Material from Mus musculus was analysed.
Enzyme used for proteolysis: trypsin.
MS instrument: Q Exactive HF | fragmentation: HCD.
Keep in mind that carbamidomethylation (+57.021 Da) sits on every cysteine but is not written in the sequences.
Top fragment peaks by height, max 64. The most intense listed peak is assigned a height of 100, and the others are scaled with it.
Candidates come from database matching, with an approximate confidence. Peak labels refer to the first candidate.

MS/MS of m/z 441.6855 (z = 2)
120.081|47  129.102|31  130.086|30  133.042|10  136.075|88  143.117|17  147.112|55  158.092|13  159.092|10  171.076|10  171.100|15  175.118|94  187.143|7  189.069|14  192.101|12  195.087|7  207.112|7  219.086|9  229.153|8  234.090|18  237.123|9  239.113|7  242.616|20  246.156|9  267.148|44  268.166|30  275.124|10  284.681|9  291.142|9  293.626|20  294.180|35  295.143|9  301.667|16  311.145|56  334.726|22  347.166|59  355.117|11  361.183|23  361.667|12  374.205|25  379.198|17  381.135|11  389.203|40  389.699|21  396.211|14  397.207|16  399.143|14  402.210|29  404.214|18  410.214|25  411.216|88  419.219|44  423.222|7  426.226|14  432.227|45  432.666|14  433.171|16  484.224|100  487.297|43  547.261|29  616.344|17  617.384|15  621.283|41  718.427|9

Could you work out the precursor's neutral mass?
By the relation M = (m/z − 1.00728) × 2, M is 881.356 Da.

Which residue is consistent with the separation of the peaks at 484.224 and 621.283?
They sit 137.059 apart, and that matches histidine (H) (residue mass 137.059).

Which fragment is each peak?
  175.12 y1
  347.17 y3
  484.22 y4
  242.62 y4(2+)
  621.28 y5
  311.15 y5(2+)
  361.67 y6(2+)
  399.14 b3
  158.09 y1-NH3
  381.14 b3-H2O
  133.04 a1
  234.09 a2
  433.17 prec-NH3(2+)

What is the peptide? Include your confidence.
CTHHGDR
Conf.: 0.98
Competing matches: n/a

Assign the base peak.
The signal at m/z 484.224 is annotated y4: the last 4 residues (HGDR), charge 1+.